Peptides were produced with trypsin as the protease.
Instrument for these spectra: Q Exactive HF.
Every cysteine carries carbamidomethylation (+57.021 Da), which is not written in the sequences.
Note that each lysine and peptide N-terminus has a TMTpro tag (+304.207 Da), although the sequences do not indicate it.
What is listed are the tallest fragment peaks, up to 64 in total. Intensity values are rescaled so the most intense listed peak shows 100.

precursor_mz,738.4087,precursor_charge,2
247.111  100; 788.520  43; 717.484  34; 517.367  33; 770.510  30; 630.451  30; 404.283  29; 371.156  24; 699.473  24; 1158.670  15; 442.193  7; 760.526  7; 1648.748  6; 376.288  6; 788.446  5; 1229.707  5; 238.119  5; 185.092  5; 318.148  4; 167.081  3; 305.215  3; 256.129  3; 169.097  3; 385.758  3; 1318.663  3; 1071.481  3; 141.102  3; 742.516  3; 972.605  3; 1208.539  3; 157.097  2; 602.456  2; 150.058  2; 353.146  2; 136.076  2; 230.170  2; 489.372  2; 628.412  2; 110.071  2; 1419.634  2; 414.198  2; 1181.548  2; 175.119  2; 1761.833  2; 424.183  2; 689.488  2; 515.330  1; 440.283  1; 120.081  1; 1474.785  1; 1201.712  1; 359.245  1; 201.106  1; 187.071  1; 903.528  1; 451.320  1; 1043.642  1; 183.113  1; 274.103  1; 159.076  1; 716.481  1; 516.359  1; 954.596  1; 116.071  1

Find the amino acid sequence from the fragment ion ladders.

The precursor ion at m/z 738.4087 carries charge 2+, so its neutral mass is 1474.803 Da.

From a start of water plus a proton (19.018), the y ions read from the C-terminal end:
y1 150.058: +131.040 = M
y2 247.111: +97.053 = P
y3 318.148: +71.037 = A
Going from the last y ion to the whole peptide (MH+): 1157.66 = residues left unassigned

Reading the b ions from the N-terminus, with a proton (1.007) as the start:
b1 404.283: +403.276 = V with the terminal +304.21
b2 517.367: +113.084 = L/I
b3 630.451: +113.084 = L/I
b4 717.484: +87.033 = S
b5 788.520: +71.036 = A
b7 972.605: +184.085 = tentatively P + S, order unknown
b8 1043.642: +71.037 = A
b9 1158.670: +115.028 = D
b10 1229.707: +71.037 = A
Delta (MH+ - H2O - last b): 228.09 = tentatively D + L/I, or E + V, or M + P, or N + N, order unknown

Reading, N- to C-terminus: VLLSA<184.085>ADAPM (unresolved stretches are given as masses). Mass does not tell L from I, so L stands for either.

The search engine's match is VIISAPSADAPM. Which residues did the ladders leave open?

184.085 = PS (calculated 184.085)
Its calculated mass is 1474.803 Da, and the precursor gives 1474.803.

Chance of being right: 0.99
What each peak is:
int(AP-28) 141.102
y1 150.058
int(PS-28) 157.097
int(SA) 159.076
int(PS-18) 167.081
int(AP) 169.097
int(PS) 185.092
int(AD) 187.071
int(SAP-18) 238.119
y2 247.111
int(SAP) 256.129
int(SAD) 274.103
tag ion 305.215
y3 318.148
int(PSAD) 371.156
a1 376.288
b1 404.283
int(PSADA) 442.193
a2 489.372
b2 517.367
a3 602.456
b3 630.451
a4 689.488
b4-18 699.473
b4 717.484
a5 760.526
b5-18 770.510
b5 788.520
b7-18 954.596
b7 972.605
b8 1043.642
b9 1158.670
a10 1201.712
b10 1229.707